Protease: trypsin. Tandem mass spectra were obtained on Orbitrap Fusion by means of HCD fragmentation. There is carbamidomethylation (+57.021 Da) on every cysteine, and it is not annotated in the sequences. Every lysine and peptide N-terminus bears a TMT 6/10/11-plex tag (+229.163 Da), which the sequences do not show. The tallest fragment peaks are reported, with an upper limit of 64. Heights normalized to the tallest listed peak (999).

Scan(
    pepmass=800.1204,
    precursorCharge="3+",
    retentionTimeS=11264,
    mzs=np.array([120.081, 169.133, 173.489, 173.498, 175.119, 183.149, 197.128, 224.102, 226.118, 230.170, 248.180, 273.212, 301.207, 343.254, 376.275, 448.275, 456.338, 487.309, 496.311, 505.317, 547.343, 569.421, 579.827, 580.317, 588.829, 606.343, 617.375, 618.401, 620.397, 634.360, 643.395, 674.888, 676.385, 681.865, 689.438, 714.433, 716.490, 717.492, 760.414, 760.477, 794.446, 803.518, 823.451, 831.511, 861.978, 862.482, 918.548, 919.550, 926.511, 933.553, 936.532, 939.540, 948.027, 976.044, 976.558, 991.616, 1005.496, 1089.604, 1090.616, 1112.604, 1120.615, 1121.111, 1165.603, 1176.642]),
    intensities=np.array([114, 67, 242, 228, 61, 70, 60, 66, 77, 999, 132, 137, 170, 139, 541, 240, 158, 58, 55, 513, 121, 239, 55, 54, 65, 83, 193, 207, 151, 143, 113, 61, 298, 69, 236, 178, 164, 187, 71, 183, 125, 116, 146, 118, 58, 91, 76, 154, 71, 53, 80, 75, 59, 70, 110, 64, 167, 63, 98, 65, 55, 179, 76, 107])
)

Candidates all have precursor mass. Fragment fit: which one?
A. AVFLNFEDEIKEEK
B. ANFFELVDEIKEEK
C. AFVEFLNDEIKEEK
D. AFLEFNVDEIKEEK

Selected: C, AFVEFLNDEIKEEK.

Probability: 99%
Fragment matches: Imm-F = 120.081 | intact tag = 230.170 | a1 = 273.212 | b1 = 301.207 | y1 = 376.275 | b2 = 448.275 | y2-H2O = 487.309 | y4^2 = 496.311 | y2 = 505.317 | b3 = 547.343 | y6^2 = 617.375 | y3 = 634.360 | y7^2 = 674.888 | b4 = 676.385 | p-NH3^3 = 794.446 | b5 = 823.451 | y10^2 = 861.978 | y10^2 13C = 862.482 | y11^2 = 926.511 | b6 = 936.532 | y12^2 = 976.044 | y4 = 991.616 | b8 = 1165.603
Likely co-fragmented peptide: LLLFSDGNSQGTTAAAIEK (3+, m/z 798.78): b2 = 456.338 | b3 = 569.421 | y3 = 618.401 | y4 = 689.438 | b4 = 716.490 | y5 = 760.477 | b5 = 803.518 | y6 = 831.511 | b6 = 918.548 | b8 = 1089.604 | b9 = 1176.642